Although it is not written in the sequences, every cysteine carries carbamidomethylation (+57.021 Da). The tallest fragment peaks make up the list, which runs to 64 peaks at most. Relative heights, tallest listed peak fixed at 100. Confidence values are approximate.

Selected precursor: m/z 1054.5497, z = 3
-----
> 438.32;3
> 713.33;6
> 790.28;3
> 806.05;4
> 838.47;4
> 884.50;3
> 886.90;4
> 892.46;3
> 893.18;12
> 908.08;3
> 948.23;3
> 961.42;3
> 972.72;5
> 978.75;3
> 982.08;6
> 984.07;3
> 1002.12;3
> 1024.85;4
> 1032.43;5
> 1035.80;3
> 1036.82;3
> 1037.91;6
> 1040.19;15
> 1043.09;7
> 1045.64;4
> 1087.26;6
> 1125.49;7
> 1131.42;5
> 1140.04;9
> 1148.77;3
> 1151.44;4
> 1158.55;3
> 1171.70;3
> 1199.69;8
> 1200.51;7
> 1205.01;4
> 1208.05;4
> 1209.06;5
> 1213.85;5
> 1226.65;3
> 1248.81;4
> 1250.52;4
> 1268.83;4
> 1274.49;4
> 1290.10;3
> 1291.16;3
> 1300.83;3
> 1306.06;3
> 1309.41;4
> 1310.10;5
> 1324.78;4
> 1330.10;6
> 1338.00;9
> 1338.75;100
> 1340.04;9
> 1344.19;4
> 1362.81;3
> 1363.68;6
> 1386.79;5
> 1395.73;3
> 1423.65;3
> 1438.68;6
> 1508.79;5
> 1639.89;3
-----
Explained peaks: no assignments
Best candidate: unassigned
Precursor neutral mass: 3160.627 Da

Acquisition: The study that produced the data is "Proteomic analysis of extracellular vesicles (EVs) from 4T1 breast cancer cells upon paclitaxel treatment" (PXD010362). Sample from Mus musculus. EVs isolated from conditioned EV-depleted medium by sequential ultracentrifugation; 17 µg protein digested in solution, StageTip desalted; nano-RP LC (Ultimate 3000) coupled to LTQ Orbitrap Elite, LC-MS/MS. Sample details: strain: 4T1; material: extracellular vesicles; treatment: vehicle (cremophor); time: 72 h; medium: EV-depleted medium with 5% FBS. Instrument = LTQ Orbitrap Elite. Fragment masses are of low resolution, good to about 0.5 m/z.